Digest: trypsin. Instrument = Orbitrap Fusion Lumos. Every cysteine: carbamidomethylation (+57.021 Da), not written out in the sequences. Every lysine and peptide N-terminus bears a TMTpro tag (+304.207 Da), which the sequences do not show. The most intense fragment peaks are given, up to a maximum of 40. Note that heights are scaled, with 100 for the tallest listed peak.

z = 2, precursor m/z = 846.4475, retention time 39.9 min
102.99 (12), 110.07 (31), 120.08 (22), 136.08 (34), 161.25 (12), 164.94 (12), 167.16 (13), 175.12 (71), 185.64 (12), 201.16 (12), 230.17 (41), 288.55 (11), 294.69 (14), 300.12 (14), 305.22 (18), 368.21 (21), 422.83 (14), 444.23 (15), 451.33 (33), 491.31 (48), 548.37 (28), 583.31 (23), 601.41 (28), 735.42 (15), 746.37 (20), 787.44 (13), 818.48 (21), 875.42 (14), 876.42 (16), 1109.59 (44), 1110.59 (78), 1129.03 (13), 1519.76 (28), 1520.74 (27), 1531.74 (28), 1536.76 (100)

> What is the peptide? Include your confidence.
YDYESETLIVR - 99%

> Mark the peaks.
175.12 → y1
601.41 → y5
1109.59 → y9
583.31 → b2
746.37 → b3
875.42 → b4
136.08 → Y immonium
305.22 → intact tag

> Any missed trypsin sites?
Missed cleavages: none.